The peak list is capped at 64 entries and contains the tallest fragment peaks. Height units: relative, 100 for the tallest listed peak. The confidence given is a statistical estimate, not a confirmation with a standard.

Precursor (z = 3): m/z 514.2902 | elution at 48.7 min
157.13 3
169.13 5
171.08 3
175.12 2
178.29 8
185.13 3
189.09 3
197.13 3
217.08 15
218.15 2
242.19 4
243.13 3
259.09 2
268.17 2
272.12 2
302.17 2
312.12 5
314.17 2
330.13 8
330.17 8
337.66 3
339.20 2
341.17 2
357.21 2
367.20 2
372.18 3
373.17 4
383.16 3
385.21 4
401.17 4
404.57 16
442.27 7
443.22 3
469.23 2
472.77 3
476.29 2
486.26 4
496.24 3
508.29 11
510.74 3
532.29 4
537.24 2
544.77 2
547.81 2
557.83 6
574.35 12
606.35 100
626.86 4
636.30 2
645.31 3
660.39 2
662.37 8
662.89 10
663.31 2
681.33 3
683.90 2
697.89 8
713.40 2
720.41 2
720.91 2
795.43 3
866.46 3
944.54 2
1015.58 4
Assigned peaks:
169.13,int(PV-CO)
175.12,y1
189.09,a2
197.13,int(PV)
217.08,b2
268.17,int(PVA)
302.17,a3
330.17,b3
404.57,y12³⁺
442.27,y13³⁺
472.77,y9²⁺
476.29,y10-CH4SO²⁺
508.29,y10²⁺
532.29,y4
557.83,y11²⁺
574.35,y12-CH4SO²⁺
606.35,y12²⁺
660.39,y5
662.89,y13²⁺
720.41,y14²⁺
720.91,y14²⁺+i
944.54,y9
1015.58,y10
Potential peptides:
1) TDIPVAGGAVKPLM[Oxidation]R - near certain, 99%
Calculated mass: 1539.8443 Da
Matched intensity: 63%
Protein: Pyrimidine-specific ribonucleoside hydrolase RihA (rihA, Q8XBL8)
Protein positions: 59-73
Precursor neutral mass: 1539.849 Da
Order not shown by the fragments: G7-V10, P12-M14

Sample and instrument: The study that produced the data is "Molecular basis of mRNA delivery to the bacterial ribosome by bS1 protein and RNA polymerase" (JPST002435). Source organism: Escherichia coli. Conditions of this sample: fraction: peptide SEC fraction 10. Cleaved with trypsin. The measurements used Orbitrap Fusion Lumos as the mass spectrometer and HCD for fragmentation.